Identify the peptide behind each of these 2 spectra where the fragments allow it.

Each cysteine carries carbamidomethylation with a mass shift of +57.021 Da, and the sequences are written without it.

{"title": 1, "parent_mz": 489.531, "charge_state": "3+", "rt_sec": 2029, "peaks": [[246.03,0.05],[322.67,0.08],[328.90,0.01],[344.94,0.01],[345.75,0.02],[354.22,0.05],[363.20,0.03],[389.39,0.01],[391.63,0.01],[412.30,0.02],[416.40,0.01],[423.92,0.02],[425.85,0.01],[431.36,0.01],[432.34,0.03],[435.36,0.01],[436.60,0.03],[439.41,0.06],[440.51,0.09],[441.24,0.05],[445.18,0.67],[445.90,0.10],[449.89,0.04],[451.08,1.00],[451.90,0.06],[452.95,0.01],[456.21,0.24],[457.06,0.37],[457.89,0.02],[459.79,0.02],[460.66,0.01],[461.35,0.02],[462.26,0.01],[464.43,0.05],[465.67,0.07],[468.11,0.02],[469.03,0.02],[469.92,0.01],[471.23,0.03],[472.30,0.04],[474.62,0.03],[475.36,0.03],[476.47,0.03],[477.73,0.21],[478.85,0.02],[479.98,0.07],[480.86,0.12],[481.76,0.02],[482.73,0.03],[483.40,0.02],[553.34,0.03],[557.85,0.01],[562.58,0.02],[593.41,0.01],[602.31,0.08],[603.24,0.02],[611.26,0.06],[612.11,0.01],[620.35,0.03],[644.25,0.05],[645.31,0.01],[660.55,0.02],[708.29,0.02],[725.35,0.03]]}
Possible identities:
1. QSHSESS[Phospho]PDGEVK - low, 45%
2. QSHSES[Phospho]SPDGEVK - very low, 30%
3. QSHS[Phospho]ESSPDGEVK - very low, 10%
4. QS[Phospho]HSESSPDGEVK - very low, 10%
Too few site-determining ions to place the modification firmly.
Neutral mass: 1465.571 Da
Fragment ions (best match):
322.67,y6^2
363.20,b7-H3PO4^2
432.34,y4
449.89,y8^2
457.06,parent-H3PO4^3
602.31,b11-H2O^2
644.25,y6
645.31,y6 13C
725.35,b7-H3PO4

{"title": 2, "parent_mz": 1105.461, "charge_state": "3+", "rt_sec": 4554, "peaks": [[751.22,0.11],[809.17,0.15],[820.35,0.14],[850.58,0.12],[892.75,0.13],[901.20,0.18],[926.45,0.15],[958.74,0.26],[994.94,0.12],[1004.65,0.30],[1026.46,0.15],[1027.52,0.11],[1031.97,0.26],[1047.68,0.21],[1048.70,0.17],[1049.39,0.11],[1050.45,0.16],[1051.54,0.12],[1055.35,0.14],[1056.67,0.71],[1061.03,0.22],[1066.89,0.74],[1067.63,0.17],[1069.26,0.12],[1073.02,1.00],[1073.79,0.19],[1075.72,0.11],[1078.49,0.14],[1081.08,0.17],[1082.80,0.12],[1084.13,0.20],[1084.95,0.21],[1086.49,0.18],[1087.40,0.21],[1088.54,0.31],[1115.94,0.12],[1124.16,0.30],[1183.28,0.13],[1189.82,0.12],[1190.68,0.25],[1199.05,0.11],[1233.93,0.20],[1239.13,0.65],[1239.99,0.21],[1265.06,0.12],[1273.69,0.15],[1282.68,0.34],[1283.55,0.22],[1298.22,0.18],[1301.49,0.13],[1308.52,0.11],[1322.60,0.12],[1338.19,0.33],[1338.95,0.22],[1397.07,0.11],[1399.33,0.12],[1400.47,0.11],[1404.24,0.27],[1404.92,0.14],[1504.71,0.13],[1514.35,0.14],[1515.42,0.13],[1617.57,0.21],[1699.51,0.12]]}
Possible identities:
1. GYSSLDQSPDEKPLVALDTDS[Phospho]DDDFDM[Oxidation]SR - moderate, 65%
2. GYSSLDQSPDEKPLVALDTDSDDDFDM[Oxidation]S[Phospho]R - very low, 30%
Too few site-determining ions to place the modification firmly.
Neutral mass: 3313.361 Da
Fragment ions (best match):
751.22,b7
809.17,b15^2
901.20,y7 or b17^2
958.74,b18^2
1004.65,y17^2
1050.45,b10
1051.54,b10 13C
1066.89,b20^2
1073.02,parent-H3PO4^3
1084.13,y19-H3PO4^2
1183.28,y9
1190.68,y20^2
1239.13,y21^2
1265.06,b23^2
1273.69,b24-H3PO4^2 or y22-H2O^2
1282.68,y22^2
1301.49,y11-H3PO4
1322.60,b24^2
1399.33,y11
1400.47,y11 13C
1404.24,y24^2
1514.35,y12
1515.42,y12 13C

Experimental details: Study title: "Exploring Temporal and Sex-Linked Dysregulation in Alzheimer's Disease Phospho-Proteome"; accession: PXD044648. Source species: Mus musculus. Global hippocampal phosphoproteome profiling of the 5XFAD familial Alzheimer's disease mouse model versus wild-type mice across three ages (three, six and nine months) with equal numbers of males and females. These runs belong to the nine-month time point. Protease used: trypsin. Note that the data were acquired on LTQ Orbitrap Elite with CID fragmentation. Fragment tolerance: 0.5 m/z.